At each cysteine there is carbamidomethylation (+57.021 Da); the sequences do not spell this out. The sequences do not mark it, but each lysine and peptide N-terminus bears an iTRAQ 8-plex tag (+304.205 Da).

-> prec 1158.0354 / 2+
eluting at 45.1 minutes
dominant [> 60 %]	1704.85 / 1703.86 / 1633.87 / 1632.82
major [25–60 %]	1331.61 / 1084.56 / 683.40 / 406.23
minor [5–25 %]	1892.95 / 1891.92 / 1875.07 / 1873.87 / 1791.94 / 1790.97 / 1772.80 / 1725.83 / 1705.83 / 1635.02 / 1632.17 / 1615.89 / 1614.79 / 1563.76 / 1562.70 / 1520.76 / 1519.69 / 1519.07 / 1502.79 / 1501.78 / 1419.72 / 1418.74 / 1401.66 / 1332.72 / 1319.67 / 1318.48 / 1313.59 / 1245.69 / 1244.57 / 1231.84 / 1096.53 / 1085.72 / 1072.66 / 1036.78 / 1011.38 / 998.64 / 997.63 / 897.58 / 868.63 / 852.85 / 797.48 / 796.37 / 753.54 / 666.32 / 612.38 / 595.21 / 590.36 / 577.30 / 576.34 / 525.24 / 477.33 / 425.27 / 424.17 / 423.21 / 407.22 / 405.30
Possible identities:
- TALYDESCSSTLASTFSNG (very strong)
PTMs: only the fixed ones | Calculated mass: 2314.0578 Da | Share of listed intensity explained: 83% | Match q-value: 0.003 | Protein match: Neuroendocrine convertase 2 (Pcsk2, P28841) | Neutral mass: 2314.056 Da | Cleavage: one end was not made by the enzyme | Residues whose order the peaks leave open: F16-G19
Identified fragments: 406.23: b1, 424.17: y4, 477.33: b2, 525.24: y5, 590.36: b3, 595.21: y6-NH3, 612.38: y6, 666.32: y7-NH3, 683.40: y7, 753.54: b4, 796.37: y8, 868.63: b5, 897.58: y9, 997.63: b6, 998.64: b6 13C, 1084.56: b7, 1085.72: b7 13C, 1244.57: b8, 1245.69: b8 13C, 1313.59: b9-H2O, 1318.48: y13, 1319.67: y13 13C, 1331.61: b9, 1332.72: b9 13C, 1418.74: b10, 1419.72: b10 13C, 1501.78: b11-H2O, 1502.79: b11-H2O 13C, 1519.69: b11, 1520.76: b11 13C, 1562.70: y15, 1563.76: y15 13C, 1614.79: b12-H2O, 1615.89: b12-H2O 13C, 1632.82: b12, 1633.87: b12 13C, 1703.86: b13, 1704.85: b13 13C, 1725.83: y16, 1772.80: b14-H2O, 1790.97: b14, 1791.94: b14 13C, 1873.87: b15-H2O, 1891.92: b15

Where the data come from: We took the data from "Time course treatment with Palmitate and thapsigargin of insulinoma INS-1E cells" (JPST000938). Sample origin: Rattus rattus. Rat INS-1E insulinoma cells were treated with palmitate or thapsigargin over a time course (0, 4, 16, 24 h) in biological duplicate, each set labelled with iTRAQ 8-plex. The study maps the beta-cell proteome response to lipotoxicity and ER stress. Conditions of this sample: material: INS-1E insulinoma cells; strain: INS-1E. Proteins were cut into peptides with trypsin. Tandem mass spectra were obtained on LTQ Orbitrap Velos by means of CID fragmentation. MS2 resolution: low (0.5 m/z tolerance).